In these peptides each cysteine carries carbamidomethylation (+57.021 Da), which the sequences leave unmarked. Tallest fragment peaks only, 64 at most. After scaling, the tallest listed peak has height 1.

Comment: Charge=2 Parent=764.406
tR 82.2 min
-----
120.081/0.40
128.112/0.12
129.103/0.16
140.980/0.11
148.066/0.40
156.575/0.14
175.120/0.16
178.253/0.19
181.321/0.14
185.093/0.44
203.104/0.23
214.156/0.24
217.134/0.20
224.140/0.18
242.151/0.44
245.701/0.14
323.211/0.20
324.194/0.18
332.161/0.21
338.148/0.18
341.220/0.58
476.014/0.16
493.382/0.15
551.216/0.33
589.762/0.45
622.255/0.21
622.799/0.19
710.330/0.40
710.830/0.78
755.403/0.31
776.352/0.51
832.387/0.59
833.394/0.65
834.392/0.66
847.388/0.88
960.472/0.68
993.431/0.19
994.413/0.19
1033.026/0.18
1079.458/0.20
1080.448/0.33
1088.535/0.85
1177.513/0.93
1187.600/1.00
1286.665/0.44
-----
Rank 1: QLVVQLACANQQR
Assignment confidence: high
PTMs: only the fixed ones
Elemental formula: C63H110N22O20S
Monoisotopic mass: 1526.7987 Da
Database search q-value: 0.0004
From protein: Splicing factor U2AF 65 kDa subunit (uaf-1, P90978)
Position in protein: 360-372
Protein's organism: Caenorhabditis elegans
Interpreted peaks: [(175.120, "y1"), (214.156, "a2"), (224.140, "b2-H2O"), (242.151, "b2"), (323.211, "b3-H2O"), (324.194, "b3-NH3"), (341.220, "b3"), (755.403, "p-H2O 2+"), (776.352, "y6"), (847.388, "y7"), (960.472, "y8"), (1088.535, "y9"), (1187.600, "y10"), (1286.665, "y11")]

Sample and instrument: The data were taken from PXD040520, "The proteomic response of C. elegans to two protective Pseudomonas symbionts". The sample was sourced from Caenorhabditis elegans. The study asks how two protective Pseudomonas isolates from the natural C. elegans microbiota change the host proteome. Wild-type worms were raised on peptone-free medium plates with lawns of P. lurida MYb11, P. fluorescens MYb115 or the control E. coli OP50, and were harvested as young adults, with four biological replicates per diet. Sample details: material: whole body; genotype: wild type; treatment: Escherichia coli OP50 (control); time: 12 h post L4 (young adult); medium: peptone-free medium plates. Digestion was done with trypsin. Instrument used: Orbitrap Fusion Lumos. Fragmentation used: HCD.